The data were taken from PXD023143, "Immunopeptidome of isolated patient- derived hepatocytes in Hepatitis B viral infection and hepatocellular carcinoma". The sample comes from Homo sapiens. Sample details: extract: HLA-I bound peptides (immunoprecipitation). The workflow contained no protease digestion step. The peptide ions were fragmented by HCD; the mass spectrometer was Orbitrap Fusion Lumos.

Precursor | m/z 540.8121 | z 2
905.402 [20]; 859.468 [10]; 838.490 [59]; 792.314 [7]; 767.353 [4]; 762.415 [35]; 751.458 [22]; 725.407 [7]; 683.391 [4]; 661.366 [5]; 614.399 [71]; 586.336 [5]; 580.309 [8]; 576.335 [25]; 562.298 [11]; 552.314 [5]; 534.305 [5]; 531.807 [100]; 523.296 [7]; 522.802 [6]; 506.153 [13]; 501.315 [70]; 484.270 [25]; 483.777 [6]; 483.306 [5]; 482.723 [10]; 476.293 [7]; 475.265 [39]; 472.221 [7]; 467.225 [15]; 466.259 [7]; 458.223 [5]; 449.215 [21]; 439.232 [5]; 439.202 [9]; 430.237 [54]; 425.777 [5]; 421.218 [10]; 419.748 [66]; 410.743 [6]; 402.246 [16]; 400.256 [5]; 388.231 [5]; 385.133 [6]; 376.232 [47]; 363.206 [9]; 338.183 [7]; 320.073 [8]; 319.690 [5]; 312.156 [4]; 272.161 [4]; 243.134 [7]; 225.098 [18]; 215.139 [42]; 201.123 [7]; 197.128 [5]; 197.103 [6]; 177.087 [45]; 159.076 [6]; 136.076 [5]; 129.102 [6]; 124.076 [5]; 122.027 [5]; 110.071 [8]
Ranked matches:
1. EISHIVNRI, confident
PTMs: none | Molecular formula: C47H81N15O14 | Theoretical neutral mass: 1079.6087 Da | Error: +0.8 ppm | Share of listed intensity explained: 63% | Bond coverage: 7 of 8 | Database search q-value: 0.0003 | Neutral mass: 1079.610 Da
Labelled peaks: {"110.071": "imm(H)", "197.103": "internal-SH-28", "201.123": "internal-IS", "215.139": "a2", "225.098": "internal-SH", "243.134": "b2", "312.156": "b3-18", "338.183": "internal-ISH", "376.232": "y6^2", "402.246": "y3", "410.743": "y7-18^2", "419.748": "y7^2", "439.232": "a4", "449.215": "b4-18", "466.259": "b8-18^2", "467.225": "b4", "475.265": "b8^2", "476.293": "y8^2", "483.306": "y4-18", "501.315": "y4", "531.807": "precursor-18^2", "552.314": "a5", "562.298": "b5-18", "580.309": "b5", "614.399": "y5", "661.366": "b6-18", "751.458": "y6", "838.490": "y7"}